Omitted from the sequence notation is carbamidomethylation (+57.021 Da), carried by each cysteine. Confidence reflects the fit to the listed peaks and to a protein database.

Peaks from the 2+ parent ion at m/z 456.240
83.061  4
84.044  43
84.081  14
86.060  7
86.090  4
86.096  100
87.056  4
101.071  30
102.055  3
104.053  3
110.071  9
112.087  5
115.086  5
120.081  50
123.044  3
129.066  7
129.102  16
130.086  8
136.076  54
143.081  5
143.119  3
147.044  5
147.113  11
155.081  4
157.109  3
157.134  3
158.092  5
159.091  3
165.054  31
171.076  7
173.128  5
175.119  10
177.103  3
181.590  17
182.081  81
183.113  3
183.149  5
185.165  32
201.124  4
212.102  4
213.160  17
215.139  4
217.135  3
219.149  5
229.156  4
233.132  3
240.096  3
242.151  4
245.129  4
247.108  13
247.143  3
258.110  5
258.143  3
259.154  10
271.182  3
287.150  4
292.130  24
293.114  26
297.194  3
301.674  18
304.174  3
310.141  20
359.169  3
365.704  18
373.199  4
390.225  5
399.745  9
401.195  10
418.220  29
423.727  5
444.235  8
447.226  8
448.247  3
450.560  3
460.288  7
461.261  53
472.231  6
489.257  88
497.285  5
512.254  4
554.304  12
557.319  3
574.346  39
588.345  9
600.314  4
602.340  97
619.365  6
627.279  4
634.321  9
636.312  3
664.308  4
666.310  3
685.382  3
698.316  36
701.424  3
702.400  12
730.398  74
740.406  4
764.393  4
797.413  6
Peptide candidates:
* RFNALQY (very likely, 90%)
Elemental formula: C42H62N12O11
Monoisotopic mass: 910.4661 Da
Intensity explained: 65%
Backbone bonds with an ion: 5 of 6
Taxon: Homo sapiens
Cleavage: one end was not made by the enzyme
Residues whose order the peaks leave open: R1-F2
Peak identities: 84.044 (imm(Q-NH3)); 86.096 (imm(L/I)); 87.056 (imm(N)); 101.071 (imm(Q)); 112.087 (imm(R-NH3)); 120.081 (imm(F)); 136.076 (imm(Y)); 182.081 (y1); 242.151 (int LQ); 245.129 (b4++); 287.150 (b2-NH3); 292.130 (y2-H2O); 293.114 (y2-NH3); 301.674 (b5++); 304.174 (b2); 310.141 (y2); 365.704 (b6++); 390.225 (a3); 401.195 (b3-NH3); 418.220 (b3); 461.261 (a4); 472.231 (b4-NH3); 489.257 (b4); 574.346 (a5); 602.340 (b5); 702.400 (a6); 730.398 (b6)

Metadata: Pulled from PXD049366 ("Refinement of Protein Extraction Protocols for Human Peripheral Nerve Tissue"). Species sampled: Homo sapiens. Protease used: trypsin. Acquisition details: instrument Orbitrap Eclipse, fragmentation HCD.